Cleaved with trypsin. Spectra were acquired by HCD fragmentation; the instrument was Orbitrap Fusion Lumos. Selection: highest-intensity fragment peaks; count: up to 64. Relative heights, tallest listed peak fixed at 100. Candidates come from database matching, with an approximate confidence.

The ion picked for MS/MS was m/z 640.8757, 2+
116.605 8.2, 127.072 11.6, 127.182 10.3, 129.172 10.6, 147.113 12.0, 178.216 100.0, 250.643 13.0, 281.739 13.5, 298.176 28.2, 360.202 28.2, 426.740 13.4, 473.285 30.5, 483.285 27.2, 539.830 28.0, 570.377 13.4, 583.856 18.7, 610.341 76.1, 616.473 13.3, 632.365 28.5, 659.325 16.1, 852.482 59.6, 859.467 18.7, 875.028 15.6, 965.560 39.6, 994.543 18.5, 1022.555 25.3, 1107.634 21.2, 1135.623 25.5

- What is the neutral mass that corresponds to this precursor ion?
  1279.737 Da, obtained as 2 × (m/z − 1.00728).

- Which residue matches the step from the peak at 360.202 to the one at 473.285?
  Observed 113.083, residue mass 113.084, matched to leucine or isoleucine (L/I).

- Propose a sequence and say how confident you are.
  {"TTLLK(gg)HIANR": "99%"}

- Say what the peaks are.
  610.341,y5
852.482,y6
965.560,y7
473.285,y4
632.365,precursor-NH3²⁺
298.176,b3-H2O
360.202,y3
539.830,y8²⁺
483.285,y7²⁺
426.740,y6²⁺

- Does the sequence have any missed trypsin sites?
  The peptide contains none.

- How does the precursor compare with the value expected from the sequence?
  Theoretical m/z = 640.8753, thus error = +0.6 ppm.

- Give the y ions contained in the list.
  y3, y4, y5, y6, y7 and y8.